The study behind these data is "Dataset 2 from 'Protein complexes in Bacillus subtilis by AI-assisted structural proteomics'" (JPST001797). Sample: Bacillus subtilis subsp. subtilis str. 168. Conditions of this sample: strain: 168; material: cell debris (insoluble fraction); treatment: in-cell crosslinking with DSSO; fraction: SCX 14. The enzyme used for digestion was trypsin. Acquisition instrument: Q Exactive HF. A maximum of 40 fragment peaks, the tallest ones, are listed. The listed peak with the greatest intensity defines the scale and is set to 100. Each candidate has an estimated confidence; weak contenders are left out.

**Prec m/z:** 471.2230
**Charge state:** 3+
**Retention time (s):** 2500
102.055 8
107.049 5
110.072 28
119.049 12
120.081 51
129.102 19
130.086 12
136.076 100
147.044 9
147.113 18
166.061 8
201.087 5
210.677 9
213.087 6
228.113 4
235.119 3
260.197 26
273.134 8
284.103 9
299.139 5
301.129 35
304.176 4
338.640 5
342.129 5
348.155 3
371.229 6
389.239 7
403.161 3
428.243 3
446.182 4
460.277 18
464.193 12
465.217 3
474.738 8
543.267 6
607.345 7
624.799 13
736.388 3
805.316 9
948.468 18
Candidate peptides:
#1 YYHPDEFAELK - 99%
PTMs: none; Chemical formula: C67H90N14O20; Theoretical neutral mass: 1410.6456 Da; Mass error: +1.1 ppm; Intensity explained: 89%; Backbone bonds with an ion: 9 of 10; From protein: Lipoyl synthase (lipA, O32129); Precursor neutral mass: 1410.647 Da; Order taken from the database: P4-D5
What each peak is: {"136.076": "immonium Y", "120.081": "immonium F", "301.129": "YH internal", "110.072": "immonium H", "260.197": "y2", "129.102": "y1-18", "147.113": "y1", "460.277": "y4", "948.468": "y8", "624.799": "y10(2+)", "464.193": "b3", "130.086": "y1-17", "805.316": "b6", "273.134": "YH-28 internal", "102.055": "immonium E", "474.738": "y8(2+)", "607.345": "y5", "389.239": "y3", "543.267": "y9(2+)", "371.229": "y3-18", "213.087": "PD internal", "201.087": "AE internal", "342.129": "PDE internal", "338.640": "b5(2+)", "299.139": "a2", "304.176": "y5(2+)", "446.182": "b3-18", "403.161": "b6(2+)", "465.217": "prec-18(3+)", "235.119": "HP internal", "348.155": "EFA internal", "736.388": "y6"}